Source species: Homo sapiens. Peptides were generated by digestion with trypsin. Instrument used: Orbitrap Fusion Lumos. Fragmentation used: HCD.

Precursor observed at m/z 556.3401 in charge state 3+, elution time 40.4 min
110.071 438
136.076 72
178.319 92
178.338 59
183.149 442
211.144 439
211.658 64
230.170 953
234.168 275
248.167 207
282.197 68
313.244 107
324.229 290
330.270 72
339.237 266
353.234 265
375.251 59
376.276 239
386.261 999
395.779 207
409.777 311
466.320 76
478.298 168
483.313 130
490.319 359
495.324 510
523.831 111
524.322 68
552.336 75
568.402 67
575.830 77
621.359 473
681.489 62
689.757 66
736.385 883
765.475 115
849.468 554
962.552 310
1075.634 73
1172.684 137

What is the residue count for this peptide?
It contains 10 residues.

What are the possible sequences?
{"HK(tmt)PLLIDMNK(tmt)": "99%"}

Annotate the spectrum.
110.07 is imm. H, 183.15 is internal-PL-CO, 211.14 is internal-PL, 230.17 is cleaved tag, 248.17 is b2++, 324.23 is internal-PLL, 353.23 is b4++, 376.28 is y1, 409.78 is b5++, 466.32 is b6++, 478.30 is b2-NH3, 490.32 is y2, 495.32 is b2, 523.83 is b7++, 552.34 is internal-PLLID, 568.40 is internal-K(tmt)PL, 621.36 is y3, 681.49 is internal-K(tmt)PLL, 736.39 is y4, 765.48 is y9++, 849.47 is y5, 962.55 is y6, 1075.63 is y7, 1172.68 is y8

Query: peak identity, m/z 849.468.
m/z 849.468 = y5; the last 5 residues (IDMNK), charge 1+.